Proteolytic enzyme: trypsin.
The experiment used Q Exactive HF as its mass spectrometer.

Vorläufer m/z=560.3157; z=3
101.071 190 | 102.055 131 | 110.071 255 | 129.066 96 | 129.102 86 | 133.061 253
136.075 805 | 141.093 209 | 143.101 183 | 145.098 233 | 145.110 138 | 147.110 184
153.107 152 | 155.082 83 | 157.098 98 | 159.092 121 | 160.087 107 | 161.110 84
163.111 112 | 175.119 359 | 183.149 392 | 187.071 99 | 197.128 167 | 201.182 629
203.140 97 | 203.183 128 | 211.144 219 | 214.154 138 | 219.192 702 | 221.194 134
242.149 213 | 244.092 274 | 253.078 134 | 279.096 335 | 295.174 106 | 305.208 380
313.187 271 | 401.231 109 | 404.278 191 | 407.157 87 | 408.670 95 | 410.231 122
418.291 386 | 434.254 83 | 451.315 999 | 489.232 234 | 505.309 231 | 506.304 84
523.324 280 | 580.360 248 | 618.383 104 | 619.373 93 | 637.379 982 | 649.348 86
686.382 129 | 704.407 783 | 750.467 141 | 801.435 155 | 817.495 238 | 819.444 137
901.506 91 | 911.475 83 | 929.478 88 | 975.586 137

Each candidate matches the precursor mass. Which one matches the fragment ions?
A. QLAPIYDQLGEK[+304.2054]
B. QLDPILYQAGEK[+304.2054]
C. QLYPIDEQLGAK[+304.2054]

Option A. Matched b and y ion counts: 9 for A, 4 for B and 2 for C.

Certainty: 99%
Peak labels:
451.315  y1
637.379  y3
136.075  imm Y
523.324  b5
313.187  b3
580.360  y2
489.232  internal PIYD
505.309  b5-H2O
242.149  b2
101.071  a1
750.467  y4
214.154  a2
102.055  imm E
686.382  b6
295.174  b3-H2O
619.373  y3-H2O
929.478  b8
407.157  internal YDQ
506.304  b5-NH3
911.475  b8-H2O